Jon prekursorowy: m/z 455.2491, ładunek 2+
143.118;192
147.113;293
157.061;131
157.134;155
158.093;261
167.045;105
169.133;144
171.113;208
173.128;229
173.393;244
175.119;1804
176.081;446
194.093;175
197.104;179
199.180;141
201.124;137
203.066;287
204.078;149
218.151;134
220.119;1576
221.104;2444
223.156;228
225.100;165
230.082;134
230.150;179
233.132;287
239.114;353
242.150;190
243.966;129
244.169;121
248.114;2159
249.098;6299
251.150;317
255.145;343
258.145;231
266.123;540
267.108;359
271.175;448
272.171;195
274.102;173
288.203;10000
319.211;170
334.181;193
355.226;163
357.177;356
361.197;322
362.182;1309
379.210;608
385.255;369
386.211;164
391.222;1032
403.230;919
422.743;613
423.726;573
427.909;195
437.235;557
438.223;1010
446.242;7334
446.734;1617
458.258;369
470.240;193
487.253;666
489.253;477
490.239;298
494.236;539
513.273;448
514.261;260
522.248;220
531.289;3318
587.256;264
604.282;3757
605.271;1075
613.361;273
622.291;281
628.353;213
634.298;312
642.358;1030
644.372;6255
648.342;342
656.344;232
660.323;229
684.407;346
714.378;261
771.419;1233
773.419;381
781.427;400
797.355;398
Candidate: QHLQDLR, 99%
PTMs: none; Formula: C38H64N14O12; Calculated monoisotopic mass: 908.4828 Da; Precursor mass error: +0.9 ppm; Intensity explained: 72%; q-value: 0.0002
Fragment ions: 175.119: y1, 288.203: y2, 403.230: y3, 531.289: y4, 644.372: y5, 781.427: y6, 391.222: y6(2+), 266.123: b2, 379.210: b3, 622.291: b5, 158.093: y1-NH3, 271.175: y2-NH3, 513.273: y4-H2O, 514.261: y4-NH3, 248.114: b2-H2O, 249.098: b2-NH3, 361.197: b3-H2O, 362.182: b3-NH3, 489.253: b4-H2O, 490.239: b4-NH3, 604.282: b5-H2O, 605.271: b5-NH3, 446.242: p-H2O(2+), 446.734: p-NH3(2+), 223.156: HL-CO internal, 242.150: LQ internal, 251.150: HL internal, 357.177: LQD internal, 494.236: HLQD internal

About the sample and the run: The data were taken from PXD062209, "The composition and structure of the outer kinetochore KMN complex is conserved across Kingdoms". This one is from Arabidopsis thaliana. Recorded for this sample: material: cell suspension culture; extract: GSrhino affinity purification, on-bead digest. The proteins were cleaved with trypsin. Mass spectrometer used: Q Exactive.